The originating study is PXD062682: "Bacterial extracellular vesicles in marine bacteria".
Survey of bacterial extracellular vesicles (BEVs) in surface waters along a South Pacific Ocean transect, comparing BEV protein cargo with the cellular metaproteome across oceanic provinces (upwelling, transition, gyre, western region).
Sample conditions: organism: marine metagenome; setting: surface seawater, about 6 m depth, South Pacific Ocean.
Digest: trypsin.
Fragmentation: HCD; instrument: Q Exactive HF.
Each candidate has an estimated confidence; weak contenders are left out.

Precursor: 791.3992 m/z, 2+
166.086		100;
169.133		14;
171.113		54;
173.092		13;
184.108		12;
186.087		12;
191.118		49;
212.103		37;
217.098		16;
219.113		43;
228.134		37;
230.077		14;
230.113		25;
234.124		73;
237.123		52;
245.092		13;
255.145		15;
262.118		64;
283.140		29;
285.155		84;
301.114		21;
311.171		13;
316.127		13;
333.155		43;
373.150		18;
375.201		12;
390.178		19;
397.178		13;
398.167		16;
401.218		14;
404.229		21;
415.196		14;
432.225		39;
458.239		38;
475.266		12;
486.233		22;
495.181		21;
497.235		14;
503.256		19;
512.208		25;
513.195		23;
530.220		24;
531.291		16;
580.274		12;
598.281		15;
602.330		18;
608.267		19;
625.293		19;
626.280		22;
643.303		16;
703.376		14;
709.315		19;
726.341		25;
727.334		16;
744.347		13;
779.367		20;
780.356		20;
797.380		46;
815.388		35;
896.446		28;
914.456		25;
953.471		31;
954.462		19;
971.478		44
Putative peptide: AGTANDLTAVGLNFAF [0.99]
Chemical formula: C71H108N18O23; Monoisotopic mass: 1580.7835 Da; Mass error: +0.2 ppm; Backbone bonds with an ion: 10 of 15; Precursor neutral mass: 1580.784 Da
Assigned peaks: 166.086 (y1), 237.123 (y2), 230.113 (b3), 415.196 (b5), 530.220 (b6), 643.303 (b7), 744.347 (b8), 815.388 (b9), 914.456 (b10), 971.478 (b11), 219.113 (y2-H2O), 212.103 (b3-H2O), 283.140 (b4-H2O), 397.178 (b5-H2O), 398.167 (b5-NH3), 512.208 (b6-H2O), 513.195 (b6-NH3), 625.293 (b7-H2O), 626.280 (b7-NH3), 726.341 (b8-H2O), 797.380 (b9-H2O), 896.446 (b10-H2O), 953.471 (b11-H2O), 171.113 (internal AV), 173.092 (internal TA), 186.087 (internal AN), 228.134 (internal LN), 230.077 (internal ND), 234.124 (internal NF-CO), 262.118 (internal NF), 285.155 (internal GLN), 301.114 (internal AND), 333.155 (internal NFA), 375.201 (internal LNF), 432.225 (internal GLNF)